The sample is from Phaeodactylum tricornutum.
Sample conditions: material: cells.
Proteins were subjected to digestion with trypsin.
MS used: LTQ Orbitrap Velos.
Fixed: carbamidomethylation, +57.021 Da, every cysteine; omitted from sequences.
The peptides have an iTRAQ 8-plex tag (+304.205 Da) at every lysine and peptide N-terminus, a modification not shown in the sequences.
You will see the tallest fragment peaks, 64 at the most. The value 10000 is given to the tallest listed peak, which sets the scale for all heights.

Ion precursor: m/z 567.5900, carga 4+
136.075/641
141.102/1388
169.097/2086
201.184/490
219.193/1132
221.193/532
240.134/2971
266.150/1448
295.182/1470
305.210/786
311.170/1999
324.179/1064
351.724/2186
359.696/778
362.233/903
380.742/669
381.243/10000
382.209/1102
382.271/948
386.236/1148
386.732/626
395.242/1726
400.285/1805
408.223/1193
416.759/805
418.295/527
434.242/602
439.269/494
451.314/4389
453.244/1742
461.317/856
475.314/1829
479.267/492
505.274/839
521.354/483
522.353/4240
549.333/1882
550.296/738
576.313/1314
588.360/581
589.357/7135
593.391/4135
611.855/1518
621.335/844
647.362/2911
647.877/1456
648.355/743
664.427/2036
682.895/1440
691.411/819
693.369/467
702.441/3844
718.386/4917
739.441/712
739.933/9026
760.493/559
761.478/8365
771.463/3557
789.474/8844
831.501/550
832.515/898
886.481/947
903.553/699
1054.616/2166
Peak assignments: 451.314 is y1; 522.353 is y2; 593.391 is y3; 664.427 is y4; 761.478 is y5; 381.243 is y5^2; 832.515 is y6; 416.759 is y6^2; 903.553 is y7; 691.411 is y13^2; 739.933 is y14^2; 362.233 is b1; 475.314 is b2; 589.357 is b3; 702.441 is b4; 789.474 is b5; 1054.616 is b8; 682.895 is y13-17^2; 771.463 is b5-18; 141.102 is internal PA-28; 169.097 is internal PA; 240.134 is internal APA; 266.150 is internal PPA; 311.170 is internal APAA; 382.209 is internal PAAAA; 408.223 is internal PAPAA; 453.244 is internal PAAAAA; 505.274 is internal PPAPAA; 305.210 is cleaved tag
Peptide call: GLNLSPPAPAAAAAPAAAK (near certain, 99%)
Modified residues: only the fixed ones; Mass error: +2.2 ppm; Explained intensity: 70%; Cleavages seen: 14 of 18; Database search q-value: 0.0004; Protein: Translation elongation factor EF1B beta/delta subunit guanine nucleotide exchange domain-containing protein (PTTT1_LOCUS23195, A0A8J9X2J4); Position in protein: 104-122; Species: Phaeodactylum tricornutum; Order taken from the database: P7-A8, P9-A12